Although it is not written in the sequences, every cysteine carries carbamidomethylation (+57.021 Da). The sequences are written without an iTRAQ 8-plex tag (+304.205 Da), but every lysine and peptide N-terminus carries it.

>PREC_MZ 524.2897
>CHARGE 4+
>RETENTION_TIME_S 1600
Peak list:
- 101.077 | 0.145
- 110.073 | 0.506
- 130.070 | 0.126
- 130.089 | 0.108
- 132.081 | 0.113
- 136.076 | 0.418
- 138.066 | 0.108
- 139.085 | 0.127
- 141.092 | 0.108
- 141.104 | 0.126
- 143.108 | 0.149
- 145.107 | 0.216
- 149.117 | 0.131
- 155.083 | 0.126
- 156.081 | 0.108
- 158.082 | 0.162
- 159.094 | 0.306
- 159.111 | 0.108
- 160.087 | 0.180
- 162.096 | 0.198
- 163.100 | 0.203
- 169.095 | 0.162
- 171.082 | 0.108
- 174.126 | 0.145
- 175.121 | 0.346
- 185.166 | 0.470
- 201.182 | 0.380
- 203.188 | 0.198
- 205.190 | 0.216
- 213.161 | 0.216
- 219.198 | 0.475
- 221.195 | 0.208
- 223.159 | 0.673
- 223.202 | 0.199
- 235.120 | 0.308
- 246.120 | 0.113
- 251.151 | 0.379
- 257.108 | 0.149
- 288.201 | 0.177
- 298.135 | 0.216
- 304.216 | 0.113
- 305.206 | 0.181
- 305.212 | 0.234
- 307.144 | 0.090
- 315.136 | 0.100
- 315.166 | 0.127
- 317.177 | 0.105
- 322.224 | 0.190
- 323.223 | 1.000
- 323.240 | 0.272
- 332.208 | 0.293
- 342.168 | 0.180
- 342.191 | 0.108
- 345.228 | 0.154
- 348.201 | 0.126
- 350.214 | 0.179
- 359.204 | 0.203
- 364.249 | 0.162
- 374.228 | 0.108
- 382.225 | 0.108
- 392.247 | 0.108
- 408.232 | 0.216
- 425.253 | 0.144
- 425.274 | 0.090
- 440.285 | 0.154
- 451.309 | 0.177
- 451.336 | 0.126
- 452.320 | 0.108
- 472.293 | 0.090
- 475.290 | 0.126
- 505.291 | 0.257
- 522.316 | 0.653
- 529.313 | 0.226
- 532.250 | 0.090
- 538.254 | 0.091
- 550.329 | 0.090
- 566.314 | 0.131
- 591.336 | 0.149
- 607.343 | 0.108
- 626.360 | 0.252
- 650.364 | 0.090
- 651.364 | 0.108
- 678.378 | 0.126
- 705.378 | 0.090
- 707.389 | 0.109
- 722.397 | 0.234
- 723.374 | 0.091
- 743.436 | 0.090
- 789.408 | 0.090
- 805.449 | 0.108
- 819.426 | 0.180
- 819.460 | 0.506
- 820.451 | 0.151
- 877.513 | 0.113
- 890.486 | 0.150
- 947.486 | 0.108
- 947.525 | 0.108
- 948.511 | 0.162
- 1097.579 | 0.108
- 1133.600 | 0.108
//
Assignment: LVASSQAWGAPAEPHIR
Probability correct: 0.99
Matched intensity: 21%
Bond coverage: 11 of 16
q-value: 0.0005
Ion assignments:
m/z 522.316: y4
m/z 110.073: imm. H
m/z 819.460: y7
m/z 175.121: y1
m/z 159.094: imm. W
m/z 505.291: y4-NH3
m/z 722.397: y6
m/z 408.232: y3-NH3
m/z 288.201: y2
m/z 890.486: y8
m/z 651.364: y5
m/z 1133.600: y10
m/z 947.525: y9
m/z 317.177: y5-H2O 2+
m/z 789.408: y15 2+
m/z 425.274: y3
m/z 705.378: y6-NH3

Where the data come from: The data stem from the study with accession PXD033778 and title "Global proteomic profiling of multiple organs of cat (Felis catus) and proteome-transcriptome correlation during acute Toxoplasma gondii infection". The sample was obtained from Felis catus. The sample was digested using trypsin. MS/MS acquired on TripleTOF 5600.